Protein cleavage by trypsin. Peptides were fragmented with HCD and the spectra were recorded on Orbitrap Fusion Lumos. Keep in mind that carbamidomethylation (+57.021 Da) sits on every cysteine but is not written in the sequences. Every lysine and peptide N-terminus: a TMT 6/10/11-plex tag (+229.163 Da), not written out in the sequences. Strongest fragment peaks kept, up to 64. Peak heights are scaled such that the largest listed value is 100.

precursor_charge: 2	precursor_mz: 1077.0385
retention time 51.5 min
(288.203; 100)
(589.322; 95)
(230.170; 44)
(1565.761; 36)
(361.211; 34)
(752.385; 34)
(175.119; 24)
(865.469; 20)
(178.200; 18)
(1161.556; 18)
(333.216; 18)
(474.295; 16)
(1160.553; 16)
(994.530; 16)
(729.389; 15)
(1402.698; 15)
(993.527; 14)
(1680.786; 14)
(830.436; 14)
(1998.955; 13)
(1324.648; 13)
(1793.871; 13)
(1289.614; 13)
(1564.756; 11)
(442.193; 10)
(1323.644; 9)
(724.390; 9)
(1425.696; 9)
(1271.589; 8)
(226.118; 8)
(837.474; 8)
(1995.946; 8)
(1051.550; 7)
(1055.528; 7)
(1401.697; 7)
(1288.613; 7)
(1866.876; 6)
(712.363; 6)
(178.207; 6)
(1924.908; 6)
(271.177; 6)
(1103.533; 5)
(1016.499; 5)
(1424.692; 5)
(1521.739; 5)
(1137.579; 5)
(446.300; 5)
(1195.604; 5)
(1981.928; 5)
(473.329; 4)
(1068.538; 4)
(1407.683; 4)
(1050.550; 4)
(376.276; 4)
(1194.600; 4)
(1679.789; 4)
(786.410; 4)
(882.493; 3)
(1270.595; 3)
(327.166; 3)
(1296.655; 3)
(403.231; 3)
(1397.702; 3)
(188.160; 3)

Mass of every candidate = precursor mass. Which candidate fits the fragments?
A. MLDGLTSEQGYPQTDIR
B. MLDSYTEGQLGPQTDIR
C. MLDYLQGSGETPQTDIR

The answer is C. Matched b and y fragment ions: 11 for A, 12 for B and 24 for C.

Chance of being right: 99%
Peak labels: y1 175.119; internal PQ 226.118; whole tag 230.170; y2-17 271.177; y2 288.203; internal TPQ 327.166; a1 333.216; b1 361.211; y3 403.231; internal PQTD 442.193; a2 446.300; b2 474.295; b3 589.322; y6-17 712.363; a4 724.390; y6 729.389; b4 752.385; y7 830.436; a5 837.474; b5 865.469; b6 993.527; b6 isotope 994.530; y9 1016.499; b7 1050.550; y10 1103.533; b8 1137.579; y11 1160.553; y11 isotope 1161.556; b9 1194.600; b9 isotope 1195.604; y12-18 1270.595; y12-17 1271.589; y12 1288.613; b10 1323.644; b10 isotope 1324.648; y13 1401.697; b11 1424.692; b11 isotope 1425.696; b12 1521.739; y14 1564.756; y15 1679.789